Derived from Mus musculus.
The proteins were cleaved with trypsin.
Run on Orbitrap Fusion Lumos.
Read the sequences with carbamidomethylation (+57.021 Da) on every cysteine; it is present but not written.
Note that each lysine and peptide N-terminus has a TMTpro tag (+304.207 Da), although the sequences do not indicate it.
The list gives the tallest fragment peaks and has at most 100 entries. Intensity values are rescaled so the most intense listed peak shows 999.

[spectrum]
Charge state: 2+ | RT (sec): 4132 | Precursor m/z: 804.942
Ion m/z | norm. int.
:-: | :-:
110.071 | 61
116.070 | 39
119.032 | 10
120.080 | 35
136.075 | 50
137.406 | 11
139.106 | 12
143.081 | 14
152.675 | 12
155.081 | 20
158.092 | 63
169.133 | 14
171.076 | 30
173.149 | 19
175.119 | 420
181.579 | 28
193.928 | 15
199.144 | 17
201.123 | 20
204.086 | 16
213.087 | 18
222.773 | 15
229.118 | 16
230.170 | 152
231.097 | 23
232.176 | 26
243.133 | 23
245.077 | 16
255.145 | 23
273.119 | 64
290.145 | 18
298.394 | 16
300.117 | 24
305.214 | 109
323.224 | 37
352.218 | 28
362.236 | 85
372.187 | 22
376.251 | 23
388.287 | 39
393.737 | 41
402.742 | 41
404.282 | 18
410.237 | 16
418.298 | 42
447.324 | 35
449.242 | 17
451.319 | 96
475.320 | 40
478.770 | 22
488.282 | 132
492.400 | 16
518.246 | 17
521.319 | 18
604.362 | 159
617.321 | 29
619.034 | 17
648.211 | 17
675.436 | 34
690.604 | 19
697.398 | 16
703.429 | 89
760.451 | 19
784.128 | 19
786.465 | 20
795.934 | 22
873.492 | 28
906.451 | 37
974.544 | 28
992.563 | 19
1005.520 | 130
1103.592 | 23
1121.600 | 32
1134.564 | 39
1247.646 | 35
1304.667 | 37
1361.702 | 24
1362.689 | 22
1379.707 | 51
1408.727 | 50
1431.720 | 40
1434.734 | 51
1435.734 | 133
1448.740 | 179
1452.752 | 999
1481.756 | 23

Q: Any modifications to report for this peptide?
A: No, none to report.

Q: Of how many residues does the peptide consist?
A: 12 residues long.

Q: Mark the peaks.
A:
158.092  y1-NH3
175.119  y1
273.119  y2-NH3
290.145  y2
305.214  tag ion
362.236  b1
372.187  y3-NH3
447.324  a2
475.320  b2
488.282  y4
604.362  b3
617.321  y5
675.436  a4
703.429  b4
786.465  b5-H2O
795.934  precursor-H2O++
873.492  b6-H2O
906.451  y8
974.544  b7-H2O
992.563  b7
1005.520  y9
1103.592  b8-H2O
1121.600  b8
1134.564  y10
1247.646  y11

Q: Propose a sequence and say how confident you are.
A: GLEVTSTEVVDR
Confidence: 0.99

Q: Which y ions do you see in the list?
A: y1, y2, y4, y5, y8, y9, y10 and y11.

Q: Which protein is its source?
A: Rho guanine nucleotide exchange factor 40 (Arhgef40, Q3UPH7), residues 1037 to 1048.

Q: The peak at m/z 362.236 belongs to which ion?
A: The m/z 362.236 peak is b1, meaning the first residue (G), charge 1+.